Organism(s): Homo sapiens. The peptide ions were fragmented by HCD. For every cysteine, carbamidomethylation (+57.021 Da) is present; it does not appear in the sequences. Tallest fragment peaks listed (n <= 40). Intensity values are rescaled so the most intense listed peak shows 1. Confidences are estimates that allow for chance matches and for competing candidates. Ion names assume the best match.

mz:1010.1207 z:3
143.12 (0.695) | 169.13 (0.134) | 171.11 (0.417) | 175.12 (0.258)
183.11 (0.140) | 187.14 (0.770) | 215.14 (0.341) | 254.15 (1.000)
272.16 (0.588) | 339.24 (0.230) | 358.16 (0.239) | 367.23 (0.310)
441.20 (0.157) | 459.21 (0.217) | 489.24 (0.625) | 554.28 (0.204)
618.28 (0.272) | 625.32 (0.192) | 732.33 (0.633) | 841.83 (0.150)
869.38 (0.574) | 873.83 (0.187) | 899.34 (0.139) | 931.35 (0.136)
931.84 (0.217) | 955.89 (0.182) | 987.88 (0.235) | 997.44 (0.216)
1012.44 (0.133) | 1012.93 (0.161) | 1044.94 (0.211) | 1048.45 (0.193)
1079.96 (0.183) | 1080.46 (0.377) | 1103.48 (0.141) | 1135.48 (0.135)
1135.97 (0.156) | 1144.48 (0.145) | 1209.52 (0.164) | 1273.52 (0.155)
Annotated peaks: a2 = 143.12; b2 = 171.11; y1 = 175.12; internal TI-CO = 187.14; internal TI = 215.14; b3-H2O = 254.15; b3 = 272.16; internal IED = 358.16; b4-H2O = 367.23; internal TIED = 459.21; y4 = 489.24; y5 = 618.28; y6 = 732.33; y7 = 869.38; y14²⁺ = 873.83; y15²⁺ = 931.35; y15²⁺ 13C = 931.84; y16-CH4SO²⁺ = 955.89; y16²⁺ = 987.88; y8 = 997.44; y18²⁺ = 1079.96; y18²⁺ 13C = 1080.46; y9 = 1144.48; y10-CH4SO = 1209.52; y10 = 1273.52
Possible peptides: {"AVTIEDLQALLDNEDDEM(ox)QHNEGQER": 0.99}
PTMs: oxidation on M18; Elemental formula: C122H194N36O52S; Error: +1.3 ppm; Source protein: Carboxypeptidase A4 (CPA4, Q9UI42); Location: 88-113; Species: Homo sapiens; Order not shown by the fragments: A1-V2, I4-Q8, A9-L10, N13-D16, G23-E25